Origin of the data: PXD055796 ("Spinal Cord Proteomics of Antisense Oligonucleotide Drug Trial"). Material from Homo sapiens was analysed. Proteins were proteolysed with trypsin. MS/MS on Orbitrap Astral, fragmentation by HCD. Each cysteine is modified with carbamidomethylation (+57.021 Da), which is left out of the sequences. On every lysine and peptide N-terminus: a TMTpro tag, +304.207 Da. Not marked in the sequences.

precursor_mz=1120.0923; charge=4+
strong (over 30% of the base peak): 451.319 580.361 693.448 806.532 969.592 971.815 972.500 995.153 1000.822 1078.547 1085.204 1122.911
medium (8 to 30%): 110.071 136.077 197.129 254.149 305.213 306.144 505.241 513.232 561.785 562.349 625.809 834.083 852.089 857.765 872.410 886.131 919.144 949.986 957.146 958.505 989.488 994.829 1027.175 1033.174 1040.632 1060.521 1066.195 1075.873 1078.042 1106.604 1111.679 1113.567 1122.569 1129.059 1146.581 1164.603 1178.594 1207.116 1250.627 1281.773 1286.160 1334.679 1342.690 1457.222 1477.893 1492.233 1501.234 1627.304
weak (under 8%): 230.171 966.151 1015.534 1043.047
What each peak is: 110.071 -> Imm-H, 136.077 -> Imm-Y, 197.129 -> int PV, 254.149 -> int PVG, 305.213 -> tag ion, 306.144 -> int AAY, 451.319 -> y1, 505.241 -> b6^2+, 561.785 -> b7^2+, 562.349 -> y2-18, 580.361 -> y2, 625.809 -> b8^2+, 693.448 -> y3, 806.532 -> y4, 834.083 -> b17^3+, 857.765 -> b18^3+, 872.410 -> b5, 969.592 -> y5, 971.815 -> b21^3+, 972.500 -> b11^2+, 1000.822 -> b22^3+, 1033.174 -> b23^3+, 1040.632 -> y6, 1066.195 -> b24^3+, 1078.547 -> b13^2+, 1085.204 -> b25^3+, 1111.679 -> y7, 1122.569 -> b7, 1122.911 -> b26^3+, 1129.059 -> b14^2+, 1146.581 -> b27^3+, 1178.594 -> b15^2+, 1207.116 -> b16^2+, 1250.627 -> b8, 1281.773 -> y9, 1286.160 -> b18^2+, 1342.690 -> b19^2+, 1457.222 -> b21^2+, 1477.893 -> y11, 1492.233 -> b22-17^2+, 1627.304 -> b25^2+
Proposed sequence: ESGYMHIQCTKPDTVGSALNDSPVGLAAYILEK, probability 99%
Elemental formula: C179[13C]21H321N43[15N]6O61S2; Explained intensity: 81%; Backbone bonds with an ion: 24 of 32; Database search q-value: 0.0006; Protein: Epoxide hydrolase 1 (EPHX1, P07099); Position in protein: 296-328; Protein's organism: Homo sapiens; Residues whose order the peaks leave open: E1-M5, C9-K11, P12-D13, N20-D21